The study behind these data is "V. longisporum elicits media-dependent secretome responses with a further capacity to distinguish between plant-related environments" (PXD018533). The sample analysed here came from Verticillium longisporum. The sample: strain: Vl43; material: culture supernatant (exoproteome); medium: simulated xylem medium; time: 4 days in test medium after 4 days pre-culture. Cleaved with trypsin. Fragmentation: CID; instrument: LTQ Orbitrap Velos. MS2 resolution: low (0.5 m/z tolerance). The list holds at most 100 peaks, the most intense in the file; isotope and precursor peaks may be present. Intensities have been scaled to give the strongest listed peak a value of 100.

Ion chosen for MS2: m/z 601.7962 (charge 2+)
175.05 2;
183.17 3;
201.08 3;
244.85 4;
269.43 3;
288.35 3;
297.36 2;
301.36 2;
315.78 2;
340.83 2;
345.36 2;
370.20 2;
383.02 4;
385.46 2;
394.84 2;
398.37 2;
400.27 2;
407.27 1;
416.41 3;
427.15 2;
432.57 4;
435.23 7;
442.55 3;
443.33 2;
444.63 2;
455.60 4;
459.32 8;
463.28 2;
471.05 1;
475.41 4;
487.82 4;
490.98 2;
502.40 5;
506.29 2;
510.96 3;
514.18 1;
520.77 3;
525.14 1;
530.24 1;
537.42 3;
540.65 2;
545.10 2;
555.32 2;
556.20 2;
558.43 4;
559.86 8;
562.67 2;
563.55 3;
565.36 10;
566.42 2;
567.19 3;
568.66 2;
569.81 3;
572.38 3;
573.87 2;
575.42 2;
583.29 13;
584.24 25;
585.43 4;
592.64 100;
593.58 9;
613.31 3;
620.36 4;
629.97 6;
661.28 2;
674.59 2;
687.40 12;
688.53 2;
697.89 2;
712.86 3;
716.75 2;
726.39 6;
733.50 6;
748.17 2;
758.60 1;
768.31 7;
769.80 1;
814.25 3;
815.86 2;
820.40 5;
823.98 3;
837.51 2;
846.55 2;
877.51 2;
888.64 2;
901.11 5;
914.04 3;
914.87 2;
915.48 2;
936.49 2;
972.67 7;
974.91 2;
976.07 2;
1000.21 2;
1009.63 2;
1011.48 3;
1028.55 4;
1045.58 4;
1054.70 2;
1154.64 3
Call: (-17.03)-QAAESLNAM(+15.99)IR
Reliability: 0.99
Calculated mass: 1201.5761 Da; Precursor mass error: +1.4 ppm; Share of listed intensity explained: 40%; Backbone bonds with an ion: 8 of 10; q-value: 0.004; Observed mass: 1201.578 Da
What each peak is: [(592.64, "prec-H2O^2+"), (583.29, "b(6)"), (565.36, "b(6)-H2O"), (768.31, "b(8)"), (435.23, "y(3)"), (733.50, "y(6)"), (820.40, "y(7)"), (620.36, "y(5)"), (1028.55, "b(10)"), (183.17, "b(2)"), (288.35, "y(2)"), (1011.48, "b(10)-NH3"), (555.32, "a(6)"), (506.29, "y(4)"), (175.05, "y(1)"), (915.48, "b(9)"), (566.42, "b(6)-H2O 13C")]